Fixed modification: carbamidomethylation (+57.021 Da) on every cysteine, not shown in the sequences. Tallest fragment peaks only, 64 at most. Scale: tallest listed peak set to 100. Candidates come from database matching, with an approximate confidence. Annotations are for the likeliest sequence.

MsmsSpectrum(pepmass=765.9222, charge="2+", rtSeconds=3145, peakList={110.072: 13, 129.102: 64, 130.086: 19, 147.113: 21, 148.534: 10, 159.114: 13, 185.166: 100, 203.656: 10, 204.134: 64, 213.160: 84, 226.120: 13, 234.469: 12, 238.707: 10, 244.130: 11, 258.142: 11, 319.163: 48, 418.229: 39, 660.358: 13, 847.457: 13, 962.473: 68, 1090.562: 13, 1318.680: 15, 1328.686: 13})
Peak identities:
147.113 y1
204.134 y2
319.163 y3
418.229 y4
847.457 y8
962.473 y9
1090.562 y10
1318.680 y12
213.160 b2
129.102 y1-H2O
130.086 y1-NH3
185.166 a2
244.130 internal DK
Sequence: IVIDKDNTTIVDGK (confidence 99%)
Chemical formula: C66H115N17O24
Theoretical neutral mass: 1529.8301 Da
Mass error: -0.2 ppm
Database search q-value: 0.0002
Taxon: Helicobacter pylori
Precursor neutral mass: 1529.830 Da

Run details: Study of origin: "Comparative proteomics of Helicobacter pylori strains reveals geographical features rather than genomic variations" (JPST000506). The sample: organism: Helicobacter pylori. The proteins underwent trypsin digestion.